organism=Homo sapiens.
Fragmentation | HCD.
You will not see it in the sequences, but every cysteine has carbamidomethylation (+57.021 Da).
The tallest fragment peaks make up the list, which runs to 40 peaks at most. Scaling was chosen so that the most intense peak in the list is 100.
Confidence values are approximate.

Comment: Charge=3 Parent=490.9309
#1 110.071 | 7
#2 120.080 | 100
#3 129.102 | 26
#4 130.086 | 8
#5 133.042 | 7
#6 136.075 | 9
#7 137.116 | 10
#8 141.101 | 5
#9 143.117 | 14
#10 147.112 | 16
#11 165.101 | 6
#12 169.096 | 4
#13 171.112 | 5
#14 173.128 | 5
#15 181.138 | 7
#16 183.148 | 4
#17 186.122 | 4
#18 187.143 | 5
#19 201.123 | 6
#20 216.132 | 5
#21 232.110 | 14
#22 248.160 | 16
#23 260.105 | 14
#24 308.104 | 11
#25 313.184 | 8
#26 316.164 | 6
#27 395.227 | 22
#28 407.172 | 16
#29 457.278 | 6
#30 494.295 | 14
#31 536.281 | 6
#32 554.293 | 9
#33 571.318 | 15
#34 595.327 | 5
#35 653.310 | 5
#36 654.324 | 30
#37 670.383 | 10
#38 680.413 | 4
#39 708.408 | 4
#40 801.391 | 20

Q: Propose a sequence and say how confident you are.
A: SKGLANVFCVFTK
Confidence: almost certain

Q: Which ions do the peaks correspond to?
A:
120.080 → imm. F
129.102 → y1-H2O
130.086 → y1-NH3
133.042 → imm. C(cam)
143.117 → internal GL-CO
147.112 → y1
171.112 → internal GL
186.122 → internal KG
216.132 → b2
232.110 → internal CV-CO
248.160 → y2
260.105 → internal CV
308.104 → internal FC
395.227 → y3
407.172 → internal VFC
457.278 → b5
494.295 → y4
554.293 → b6-NH3
571.318 → b6
654.324 → y5
670.383 → b7
801.391 → y6

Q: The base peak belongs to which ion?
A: m/z 120.080 corresponds to imm. F, i.e. the immonium ion of phenylalanine.

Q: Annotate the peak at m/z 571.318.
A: The m/z 571.318 peak is b6, meaning the first 6 residues (SKGLAN), charge 1+.

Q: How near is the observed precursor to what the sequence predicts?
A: With a calculated m/z of 490.9306, the error comes to +0.5 ppm.